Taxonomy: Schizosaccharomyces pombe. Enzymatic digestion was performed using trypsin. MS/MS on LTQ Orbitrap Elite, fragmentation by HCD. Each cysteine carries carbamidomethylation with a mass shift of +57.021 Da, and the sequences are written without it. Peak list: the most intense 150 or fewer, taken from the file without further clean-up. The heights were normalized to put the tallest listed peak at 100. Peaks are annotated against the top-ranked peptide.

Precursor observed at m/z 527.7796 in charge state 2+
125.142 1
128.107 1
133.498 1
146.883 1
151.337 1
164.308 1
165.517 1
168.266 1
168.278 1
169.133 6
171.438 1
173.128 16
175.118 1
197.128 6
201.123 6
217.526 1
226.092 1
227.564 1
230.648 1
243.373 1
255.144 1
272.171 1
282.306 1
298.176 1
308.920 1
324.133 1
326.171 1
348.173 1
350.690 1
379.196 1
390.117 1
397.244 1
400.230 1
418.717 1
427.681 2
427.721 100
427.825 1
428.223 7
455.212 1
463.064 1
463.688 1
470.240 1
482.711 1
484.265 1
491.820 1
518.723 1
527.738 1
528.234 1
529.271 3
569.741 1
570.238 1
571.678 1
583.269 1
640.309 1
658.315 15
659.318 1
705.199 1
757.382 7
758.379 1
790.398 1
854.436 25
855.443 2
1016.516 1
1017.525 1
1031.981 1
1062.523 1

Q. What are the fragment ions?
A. [(169.133, "int(PV-CO)"), (173.128, "a2"), (175.118, "y1"), (197.128, "int(PV)"), (201.123, "b2"), (255.144, "y2-NH3"), (272.171, "y2"), (298.176, "b3"), (326.171, "int(PVE)"), (379.196, "y6^2"), (397.244, "b4"), (400.230, "y3"), (418.717, "y7-H2O^2"), (427.721, "y7^2"), (428.223, "y7^2 13C"), (455.212, "int(PVEE)"), (484.265, "y8^2"), (583.269, "int(PVEEQ)"), (640.309, "y5-H2O"), (658.315, "y5"), (659.318, "y5 13C"), (757.382, "y6"), (758.379, "y6 13C"), (854.436, "y7"), (855.443, "y7 13C")]

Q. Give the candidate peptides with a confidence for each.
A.
1. SLPVEEQPR [99%]

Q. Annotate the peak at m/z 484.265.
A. The annotation at m/z 484.265 is y8^2, which stands for the last 8 residues (LPVEEQPR), charge 2+.

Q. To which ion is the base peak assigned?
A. At m/z 427.721: y7^2, corresponding to the last 7 residues (PVEEQPR), charge 2+.

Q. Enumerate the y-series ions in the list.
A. y1, y2, y3, y5, y6, y7 and y8.